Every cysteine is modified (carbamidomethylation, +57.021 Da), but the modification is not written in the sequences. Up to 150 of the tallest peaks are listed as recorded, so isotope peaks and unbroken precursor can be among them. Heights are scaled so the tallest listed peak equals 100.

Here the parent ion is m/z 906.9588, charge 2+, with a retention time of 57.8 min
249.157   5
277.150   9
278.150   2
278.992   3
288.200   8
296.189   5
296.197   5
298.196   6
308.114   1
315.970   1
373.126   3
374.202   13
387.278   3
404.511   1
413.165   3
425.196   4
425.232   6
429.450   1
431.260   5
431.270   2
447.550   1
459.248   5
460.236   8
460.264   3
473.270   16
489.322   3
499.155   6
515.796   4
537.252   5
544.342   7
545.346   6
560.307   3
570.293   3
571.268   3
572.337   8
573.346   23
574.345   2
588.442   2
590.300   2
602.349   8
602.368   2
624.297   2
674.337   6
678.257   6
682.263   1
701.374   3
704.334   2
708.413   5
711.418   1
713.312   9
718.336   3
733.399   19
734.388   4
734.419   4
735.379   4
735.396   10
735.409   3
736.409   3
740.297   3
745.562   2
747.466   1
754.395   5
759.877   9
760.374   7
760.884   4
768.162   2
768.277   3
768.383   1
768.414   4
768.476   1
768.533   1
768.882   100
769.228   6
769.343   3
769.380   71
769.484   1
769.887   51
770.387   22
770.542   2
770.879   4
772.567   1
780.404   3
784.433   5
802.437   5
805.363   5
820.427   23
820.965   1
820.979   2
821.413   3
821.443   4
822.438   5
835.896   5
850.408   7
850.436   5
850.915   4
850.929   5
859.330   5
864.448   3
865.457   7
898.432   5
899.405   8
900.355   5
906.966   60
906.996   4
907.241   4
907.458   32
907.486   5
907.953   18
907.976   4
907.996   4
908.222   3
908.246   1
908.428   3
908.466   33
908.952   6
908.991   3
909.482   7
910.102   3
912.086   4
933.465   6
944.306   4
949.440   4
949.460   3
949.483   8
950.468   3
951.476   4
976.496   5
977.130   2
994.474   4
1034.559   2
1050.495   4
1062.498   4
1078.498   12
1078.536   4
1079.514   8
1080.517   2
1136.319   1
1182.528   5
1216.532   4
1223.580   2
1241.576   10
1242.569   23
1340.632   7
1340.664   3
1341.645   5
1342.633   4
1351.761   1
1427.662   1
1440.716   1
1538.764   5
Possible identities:
* LYPVVYEESMNTVLR, firm, 99%
Modifications: none; Bond coverage: 12 of 14; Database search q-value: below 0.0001; Neutral mass: 1811.903 Da
Peak labels:
768.88 → y(13)^2
769.38 → y(13)^2 13C
769.89 → y(13)^2 13C2
820.43 → y(7)
770.39 → y(13)^2 13C3
733.40 → y(6)
473.27 → b(4)
374.20 → b(3)
1241.58 → y(10)
759.88 → y(13)-H2O^2
277.15 → b(2)
572.34 → b(5)
288.20 → y(2)
949.48 → y(8)
760.37 → y(13)-H2O^2 13C
850.41 → y(14)^2
296.20 → int(PVV)
802.44 → y(7)-H2O
249.16 → a(2)
898.43 → p-NH3^2
1062.50 → b(9)-H2O
850.92 → y(14)^2 13C
1078.54 → y(9)
387.28 → y(3)
735.41 → b(6)
1340.66 → y(11)
864.45 → b(7)
602.37 → y(5)
1223.58 → y(10)-H2O

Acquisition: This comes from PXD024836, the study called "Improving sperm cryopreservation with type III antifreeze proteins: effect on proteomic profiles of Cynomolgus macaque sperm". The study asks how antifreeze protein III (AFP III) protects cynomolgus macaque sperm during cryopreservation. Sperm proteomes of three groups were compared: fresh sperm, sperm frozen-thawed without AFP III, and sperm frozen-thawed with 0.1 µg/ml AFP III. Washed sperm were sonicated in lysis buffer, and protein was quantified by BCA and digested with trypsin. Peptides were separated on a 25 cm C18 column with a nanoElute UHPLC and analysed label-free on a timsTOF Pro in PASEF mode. Conditions of this sample: organism: Macaca fascicularis; material: sperm. The sample was digested using trypsin. Which instrument? timsTOF Pro.